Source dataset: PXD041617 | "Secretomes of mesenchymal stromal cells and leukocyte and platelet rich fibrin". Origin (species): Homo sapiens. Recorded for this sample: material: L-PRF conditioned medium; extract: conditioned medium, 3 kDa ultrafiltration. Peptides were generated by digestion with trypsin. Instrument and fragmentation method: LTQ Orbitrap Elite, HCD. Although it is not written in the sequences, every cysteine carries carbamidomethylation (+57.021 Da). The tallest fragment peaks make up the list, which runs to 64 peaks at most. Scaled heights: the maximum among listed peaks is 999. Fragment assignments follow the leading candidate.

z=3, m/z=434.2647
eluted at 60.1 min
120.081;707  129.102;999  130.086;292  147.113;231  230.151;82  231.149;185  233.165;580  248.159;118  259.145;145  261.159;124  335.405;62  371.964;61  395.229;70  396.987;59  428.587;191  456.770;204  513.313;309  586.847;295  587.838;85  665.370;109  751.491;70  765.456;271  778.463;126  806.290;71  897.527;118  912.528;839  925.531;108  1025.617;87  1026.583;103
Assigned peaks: 120.081 = F immonium | 129.102 = y1-H2O | 130.086 = y1-NH3 | 147.113 = y1 | 230.151 = y2-H2O | 233.165 = int(FI-CO) | 248.159 = y2 | 259.145 = b2-NH3 | 261.159 = int(FI) | 395.229 = y3 | 428.587 = precursor-NH3+++ | 456.770 = y7++ | 513.313 = y8++ | 586.847 = y9++ | 765.456 = y6 | 912.528 = y7 | 1025.617 = y8
Proposed peptides: {"KFIFTRIFTK": "99%"}
Modifications: none | Matched intensity: 83% | Protein: Complement component C8 alpha chain (C8A, P07357) | Protein's organism: Homo sapiens | Measured neutral mass: 1299.772 Da | Stretches of unproven order: T5-I7